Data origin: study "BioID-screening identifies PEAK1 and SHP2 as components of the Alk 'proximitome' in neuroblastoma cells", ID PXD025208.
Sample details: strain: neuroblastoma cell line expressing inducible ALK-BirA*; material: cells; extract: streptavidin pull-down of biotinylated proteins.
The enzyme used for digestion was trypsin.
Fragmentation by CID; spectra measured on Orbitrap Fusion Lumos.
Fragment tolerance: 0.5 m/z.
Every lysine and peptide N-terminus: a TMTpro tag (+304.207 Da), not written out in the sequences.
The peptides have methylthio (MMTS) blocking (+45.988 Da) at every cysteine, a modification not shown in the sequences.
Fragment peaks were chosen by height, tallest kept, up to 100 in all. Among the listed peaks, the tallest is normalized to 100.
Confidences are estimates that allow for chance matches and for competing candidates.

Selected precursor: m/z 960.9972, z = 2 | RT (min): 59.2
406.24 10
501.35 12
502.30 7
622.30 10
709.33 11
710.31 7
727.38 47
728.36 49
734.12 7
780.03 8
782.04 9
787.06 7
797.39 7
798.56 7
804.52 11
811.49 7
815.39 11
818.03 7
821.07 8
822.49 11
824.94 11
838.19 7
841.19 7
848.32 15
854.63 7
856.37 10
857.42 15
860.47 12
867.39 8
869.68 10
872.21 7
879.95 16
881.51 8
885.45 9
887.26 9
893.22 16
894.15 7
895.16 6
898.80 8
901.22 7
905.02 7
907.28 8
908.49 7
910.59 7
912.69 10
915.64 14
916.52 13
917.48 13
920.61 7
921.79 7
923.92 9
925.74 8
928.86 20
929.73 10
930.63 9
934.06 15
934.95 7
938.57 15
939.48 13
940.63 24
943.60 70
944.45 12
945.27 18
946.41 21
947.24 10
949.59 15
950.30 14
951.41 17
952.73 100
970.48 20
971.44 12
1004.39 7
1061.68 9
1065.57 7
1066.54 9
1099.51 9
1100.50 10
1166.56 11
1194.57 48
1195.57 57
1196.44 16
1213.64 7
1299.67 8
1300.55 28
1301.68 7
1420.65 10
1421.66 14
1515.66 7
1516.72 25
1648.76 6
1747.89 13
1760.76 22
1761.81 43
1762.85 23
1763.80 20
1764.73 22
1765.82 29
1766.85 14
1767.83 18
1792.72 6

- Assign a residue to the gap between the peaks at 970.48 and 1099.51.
  Gap 129.03: glutamate (E), residue mass 129.04.

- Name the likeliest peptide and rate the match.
  TSESLENEPENLVR (prob. 99%)

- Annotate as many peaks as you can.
  y4+ = 501.35; y6+ = 727.38; y7+ = 856.37; y8+ = 970.48; y9+ = 1099.51; y11+ = 1299.67; y13+ = 1515.66; b1+ = 406.24; b3+ = 622.30; b4+ = 709.33; b5+ = 822.49; b6+ = 951.41; b7+ = 1065.57; b8+ = 1194.57; b10+ = 1420.65; y10-NH3+ = 1195.57; b5-H2O+ = 804.52; b11-H2O+ = 1516.72; y8+ iso1 = 971.44; y10-NH3+ iso1 = 1196.44

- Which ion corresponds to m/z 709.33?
  m/z 709.33, ion b4+, the first 4 residues (TSES), charge 1+.

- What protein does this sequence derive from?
  Chromodomain-helicase-DNA-binding protein 6 (CHD6, Q8TD26), residues 1651 to 1664.

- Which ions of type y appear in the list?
  y4, y6, y7, y8, y9, y11 and y13.